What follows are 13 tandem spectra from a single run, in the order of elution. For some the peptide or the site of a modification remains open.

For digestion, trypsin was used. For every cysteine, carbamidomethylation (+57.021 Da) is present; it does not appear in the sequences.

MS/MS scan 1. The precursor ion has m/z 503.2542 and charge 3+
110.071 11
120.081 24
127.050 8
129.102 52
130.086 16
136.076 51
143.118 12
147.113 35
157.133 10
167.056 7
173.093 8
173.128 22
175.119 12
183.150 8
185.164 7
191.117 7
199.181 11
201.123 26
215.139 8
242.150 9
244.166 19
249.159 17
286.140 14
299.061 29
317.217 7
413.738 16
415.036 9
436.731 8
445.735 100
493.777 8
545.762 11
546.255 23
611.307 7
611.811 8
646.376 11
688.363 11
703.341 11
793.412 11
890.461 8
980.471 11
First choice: GDLLQEYNDSKPK picked at isotope +1, 0.90
Fragment matches:
y1-H2O	129.102
immonium Y	136.076
y1	147.113
y9-NH3^2	546.255
y2	244.166
y1-NH3	130.086
b3	286.140
y8	980.471
y9-H2O^2	545.762
y6	688.363
y10^2 iso1	611.811
y10^2	611.307

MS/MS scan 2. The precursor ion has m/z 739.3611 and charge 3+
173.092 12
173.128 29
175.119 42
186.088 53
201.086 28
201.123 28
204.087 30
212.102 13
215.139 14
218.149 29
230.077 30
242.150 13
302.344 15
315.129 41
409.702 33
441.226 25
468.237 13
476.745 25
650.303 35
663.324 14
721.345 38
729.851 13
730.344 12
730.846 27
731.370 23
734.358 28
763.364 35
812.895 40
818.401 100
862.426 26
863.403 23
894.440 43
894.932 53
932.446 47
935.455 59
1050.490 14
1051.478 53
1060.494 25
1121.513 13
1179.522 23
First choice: AENLYVAECFANKGPTM[Oxidation]KR picked at isotope +1, 0.80 / AENLYVAECFANKGP[Oxidation]TMKR picked at isotope +1, 0.10
Positional isomers that this scan does not fully resolve.
Fragment matches for the leading candidate:
y1	175.119
b3	315.129
y14^2	812.895
y13^2	763.364
b2	201.086
y13-CH4SO^2	731.370
y11^2	663.324
a2	173.092

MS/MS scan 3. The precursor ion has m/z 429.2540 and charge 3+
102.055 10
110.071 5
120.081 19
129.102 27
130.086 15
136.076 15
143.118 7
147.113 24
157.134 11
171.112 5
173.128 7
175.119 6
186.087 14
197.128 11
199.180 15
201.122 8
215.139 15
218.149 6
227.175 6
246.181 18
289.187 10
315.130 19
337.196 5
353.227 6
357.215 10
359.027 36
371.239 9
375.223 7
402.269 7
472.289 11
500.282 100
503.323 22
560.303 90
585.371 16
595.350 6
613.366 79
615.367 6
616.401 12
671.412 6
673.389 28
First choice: RLTELLGQEVK, 0.85
Fragment matches:
b4	500.282
y5	560.303
b5	613.366
y6	673.389
y1-H2O	129.102
y1	147.113
int GQE	315.130
y2	246.181
a5	585.371
int LT	215.139
int LL-CO	199.180
y1-NH3	130.086
int GQ	186.087
a4	472.289
int LT-H2O	197.128
immonium E	102.055
y3-H2O	357.215
b3	371.239
y3	375.223
int LG-CO	143.118
int LL	227.175
b5-H2O	595.350
b3-H2O	353.227
y6^2	337.196
int LG	171.112

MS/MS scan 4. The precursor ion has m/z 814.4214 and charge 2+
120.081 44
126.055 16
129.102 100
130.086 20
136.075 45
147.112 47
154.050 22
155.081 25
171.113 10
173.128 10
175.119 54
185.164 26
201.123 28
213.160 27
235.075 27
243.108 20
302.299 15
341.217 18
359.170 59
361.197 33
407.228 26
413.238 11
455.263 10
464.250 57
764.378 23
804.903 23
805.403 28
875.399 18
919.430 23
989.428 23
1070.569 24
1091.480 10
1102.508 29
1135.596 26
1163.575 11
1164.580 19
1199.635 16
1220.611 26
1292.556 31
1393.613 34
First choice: GFRVQFNNSIGPYK picked at isotope +1, 0.80
Fragment matches:
y1-H2O	129.102
y4	464.250
y1	147.112
immonium Y	136.075
immonium F	120.081
b3	361.197
precursor-NH3^2	805.403
b11	1220.611
y3	407.228
y1-NH3	130.086

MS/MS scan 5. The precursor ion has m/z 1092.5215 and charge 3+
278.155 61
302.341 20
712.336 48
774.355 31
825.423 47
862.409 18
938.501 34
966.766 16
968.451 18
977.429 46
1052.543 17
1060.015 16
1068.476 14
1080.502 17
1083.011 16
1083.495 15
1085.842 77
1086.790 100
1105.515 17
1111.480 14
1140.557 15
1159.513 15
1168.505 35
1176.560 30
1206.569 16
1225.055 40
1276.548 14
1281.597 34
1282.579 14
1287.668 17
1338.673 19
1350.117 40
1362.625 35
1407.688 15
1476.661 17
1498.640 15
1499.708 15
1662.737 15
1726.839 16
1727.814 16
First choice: EAGGFLHLINSGAACLDANGEAKDENGNAVMK picked at isotope +2, 0.90
Fragment matches:
precursor-H2O^3	1085.842
y2	278.155
b7	712.336
b8	825.423
y9	977.429
y24^2	1225.055
y26^2	1350.117
y23^2	1168.505
y13	1362.625
y25^2	1281.597
b9	938.501
y15^2	774.355
y11	1176.560
b14	1338.673
y8	862.409
y14	1476.661
y10	1105.515
b10	1052.543
b17	1726.839
b24^2	1206.569
y16	1662.737
y29-H2O^2	1499.708
y23-H2O^2	1159.513
y22^2	1111.480

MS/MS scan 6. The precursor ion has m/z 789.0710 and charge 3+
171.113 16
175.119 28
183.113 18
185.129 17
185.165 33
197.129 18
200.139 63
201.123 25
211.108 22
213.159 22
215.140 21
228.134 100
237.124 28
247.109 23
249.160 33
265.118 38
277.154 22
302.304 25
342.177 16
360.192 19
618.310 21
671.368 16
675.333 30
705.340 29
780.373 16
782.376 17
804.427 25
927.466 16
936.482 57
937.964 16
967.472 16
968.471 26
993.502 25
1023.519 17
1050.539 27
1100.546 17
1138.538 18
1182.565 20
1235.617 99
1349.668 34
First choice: YTINPAITHGISQYVGSVEEGK picked at isotope +2, 0.90
Fragment matches:
y18^2	936.482
b2	265.118
y7	705.340
a2	237.124
b10-H2O	1050.539
y9 iso1	968.471
y19^2	993.502
b2-H2O	247.109
y11	1182.565
b3-H2O	360.192
y18-H2O^2	927.466
y9	967.472

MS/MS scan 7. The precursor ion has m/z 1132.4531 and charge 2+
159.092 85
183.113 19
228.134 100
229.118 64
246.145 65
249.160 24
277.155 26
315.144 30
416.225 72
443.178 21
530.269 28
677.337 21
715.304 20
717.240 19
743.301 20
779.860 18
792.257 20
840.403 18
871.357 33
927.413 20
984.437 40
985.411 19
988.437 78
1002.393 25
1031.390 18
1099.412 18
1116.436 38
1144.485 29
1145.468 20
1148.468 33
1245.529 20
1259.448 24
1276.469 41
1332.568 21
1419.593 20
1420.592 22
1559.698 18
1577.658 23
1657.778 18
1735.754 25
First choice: SGCNGDSGGPLNCPTEDGGWQV, 0.60
Fragment matches:
y2-H2O	228.134
immonium W	159.092
y9	988.437
y2	246.145
y2-NH3	229.118
b13	1276.469
b12	1116.436
y10	1148.468
int WQ	315.144
b11	1002.393
b13-NH3	1259.448
int PTED	443.178
b9	792.257
b12-NH3	1099.412

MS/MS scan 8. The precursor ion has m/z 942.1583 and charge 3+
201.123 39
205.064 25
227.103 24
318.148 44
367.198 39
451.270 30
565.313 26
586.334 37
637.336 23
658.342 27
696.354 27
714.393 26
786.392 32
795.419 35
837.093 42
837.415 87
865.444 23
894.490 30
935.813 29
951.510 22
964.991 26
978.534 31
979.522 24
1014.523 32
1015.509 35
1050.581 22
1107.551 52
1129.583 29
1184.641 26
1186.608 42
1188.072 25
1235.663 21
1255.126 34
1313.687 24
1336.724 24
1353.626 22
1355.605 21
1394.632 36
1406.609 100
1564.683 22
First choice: SLIHNMVVGVSEGYTKELEVNGVGYK picked at isotope +2, 0.99
Fragment matches:
y10	1107.551
y22^2	1186.608
y23^3	837.093
y3	367.198
b2	201.123
b7	795.419
y23^2	1255.126
y19^2	1014.523
y9	978.534
b4	451.270
b8	894.490
y21^2	1129.583
precursor-NH3^3	935.813
b6	696.354
y18^2	964.991
b5	565.313
b18^2	979.522
y12	1336.724
y6	637.336
y8	865.444
b10	1050.581
b9	951.510
y11	1235.663

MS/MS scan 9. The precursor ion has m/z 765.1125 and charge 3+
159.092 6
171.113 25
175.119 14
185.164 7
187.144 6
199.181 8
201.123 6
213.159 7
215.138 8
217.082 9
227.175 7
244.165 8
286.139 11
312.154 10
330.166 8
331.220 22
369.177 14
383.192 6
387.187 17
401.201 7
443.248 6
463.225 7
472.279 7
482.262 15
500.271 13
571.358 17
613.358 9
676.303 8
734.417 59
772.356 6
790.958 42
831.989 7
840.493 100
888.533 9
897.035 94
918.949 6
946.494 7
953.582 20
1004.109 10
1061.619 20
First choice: AVDTLIVIPNDKLLEIVDRR picked at isotope +1, 0.99
Fragment matches:
y14^2	840.493
y15^2	897.035
y12^2	734.417
y13^2	790.958
b2	171.113
y2	331.220
y18^2	1061.619
y16^2	953.582
y9^2	571.358
b4	387.187
b5-H2O	482.262
y1	175.119
b4-H2O	369.177
b5	500.271
b3	286.139
int DTL-H2O	312.154
y17^2	1004.109
int DT	217.082
b6	613.358
int TL	215.138
int DTL	330.166
int LI-CO	199.181
int IV	213.159
int LI	227.175
a5	472.279
int IV-CO	185.164
int DTLI	443.248
int TL-CO	187.144

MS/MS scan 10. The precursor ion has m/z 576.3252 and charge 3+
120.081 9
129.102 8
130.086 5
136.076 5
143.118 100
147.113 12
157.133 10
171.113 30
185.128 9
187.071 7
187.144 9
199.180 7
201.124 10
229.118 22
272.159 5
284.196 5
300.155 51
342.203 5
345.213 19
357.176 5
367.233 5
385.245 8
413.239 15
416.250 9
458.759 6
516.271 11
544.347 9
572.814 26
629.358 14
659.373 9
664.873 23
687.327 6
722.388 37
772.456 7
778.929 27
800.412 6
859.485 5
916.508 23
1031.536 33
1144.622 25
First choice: no reliable match

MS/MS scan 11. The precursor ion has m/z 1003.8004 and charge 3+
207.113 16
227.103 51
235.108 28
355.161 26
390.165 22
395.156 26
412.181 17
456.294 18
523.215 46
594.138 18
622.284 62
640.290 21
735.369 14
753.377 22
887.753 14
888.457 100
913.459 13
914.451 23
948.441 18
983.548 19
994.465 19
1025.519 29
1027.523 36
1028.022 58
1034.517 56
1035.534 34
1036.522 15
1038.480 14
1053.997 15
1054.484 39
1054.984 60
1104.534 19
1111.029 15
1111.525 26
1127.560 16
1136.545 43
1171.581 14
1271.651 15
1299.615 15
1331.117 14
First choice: AYIPEYPVGDAEDCADM[Oxidation]IHEFLPIAR picked at isotope +1, 0.60
Fragment matches:
y20^2	1136.545
b2	235.108
y20-CH4SO^2	1104.534
y4	456.294
a2	207.113
y23^2	1331.117
y23^3	887.753
y18^2	1038.480

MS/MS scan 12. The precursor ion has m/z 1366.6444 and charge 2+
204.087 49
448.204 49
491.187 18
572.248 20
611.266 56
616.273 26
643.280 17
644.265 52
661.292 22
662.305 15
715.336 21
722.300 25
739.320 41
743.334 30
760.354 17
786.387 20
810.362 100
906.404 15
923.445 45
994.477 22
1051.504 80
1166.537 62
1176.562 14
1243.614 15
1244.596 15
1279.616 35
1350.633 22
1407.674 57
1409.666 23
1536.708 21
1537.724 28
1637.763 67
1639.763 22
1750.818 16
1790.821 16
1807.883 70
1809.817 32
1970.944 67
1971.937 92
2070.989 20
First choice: VFGGNDAVYGLTEGAIDGAIAQYGEDK picked at isotope +2, 0.99
Fragment matches:
y7	810.362
y19 iso1	1971.937
y10	1051.504
b19	1807.883
y16	1637.763
y19	1970.944
y11	1166.537
y14	1407.674
y5	611.266
b7-NH3	644.265
y4	448.204
y8	923.445
y6	739.320
y12	1279.616
b8-NH3	743.334
y6-NH3	722.300
b7	661.292
y13	1350.633
y9	994.477
y15	1536.708
b6-H2O	572.248
b8	760.354
b7-H2O	643.280
b19-NH3	1790.821
y17	1750.818
b9-NH3	906.404
b12-H2O	1176.562

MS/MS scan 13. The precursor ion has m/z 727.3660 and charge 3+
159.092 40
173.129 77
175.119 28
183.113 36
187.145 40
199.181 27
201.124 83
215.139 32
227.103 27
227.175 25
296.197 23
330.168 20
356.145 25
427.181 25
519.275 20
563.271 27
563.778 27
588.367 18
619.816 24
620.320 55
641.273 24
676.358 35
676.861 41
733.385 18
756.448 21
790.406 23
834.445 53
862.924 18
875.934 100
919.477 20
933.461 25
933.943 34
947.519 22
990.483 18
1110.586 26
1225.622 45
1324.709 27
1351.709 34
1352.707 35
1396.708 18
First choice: GVWLDTPMIEILGGEGTIEK with a sodium ion in place of a proton (+21.982 Da); the site is not settled, 0.40
Fragment matches:
immonium W	159.092
y6	676.358
y8	790.406
y6-NH3^2	330.168
y17^2	919.477
y7	733.385
y16^2	862.924